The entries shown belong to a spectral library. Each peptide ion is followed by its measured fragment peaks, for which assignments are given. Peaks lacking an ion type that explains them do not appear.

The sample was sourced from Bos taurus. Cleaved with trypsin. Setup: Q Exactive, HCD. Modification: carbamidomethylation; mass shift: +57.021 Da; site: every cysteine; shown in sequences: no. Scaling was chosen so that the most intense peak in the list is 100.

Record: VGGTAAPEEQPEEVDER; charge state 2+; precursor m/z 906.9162
<pre>
198.088: 3 <int. GGT-H2O>
216.098: 3 <int. GGT>
287.135: 7 <y_2-NH3>
297.154: 5 <b_4-H2O>
304.161: 18 <y_2>
341.179: 8 <int. TAAP>
368.194: 5 <b_5-H2O>
386.203: 8 <b_5>
419.188: 3 <y_3>
429.244: 10 <a_6>
439.230: 23 <b_6-H2O>
457.240: 16 <b_6>
484.203: 6 <int. PEEQ>
518.261: 3 <y_4>
647.299: 4 <y_5>
678.801: 16 <y_11 2+>
714.313: 8 <y_12 2+>
873.397: 28 <y_7>
984.435: 3 <y_8-NH3>
1001.456: 9 <y_8>
1130.503: 8 <y_9>
1259.552: 5 <y_10>
1356.592: 100 <y_11>
1427.631: 14 <y_12>
</pre>
Certainty: 99%

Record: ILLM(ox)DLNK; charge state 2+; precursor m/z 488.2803
<pre>
147.113: 49 <y_1>
199.181: 100 <a_2>
227.176: 43 <b_2>
244.129: 5 <y_2-NH3>
261.156: 13 <y_2>
374.240: 7 <y_3>
375.195: 10 <y_6 2+>
431.737: 24 <y_7 2+>
572.300: 9 <y_5-CH4SO>
636.302: 29 <y_5>
685.390: 44 <y_6-CH4SO>
749.386: 95 <y_6>
798.477: 15 <y_7-CH4SO>
</pre>
Certainty: 98%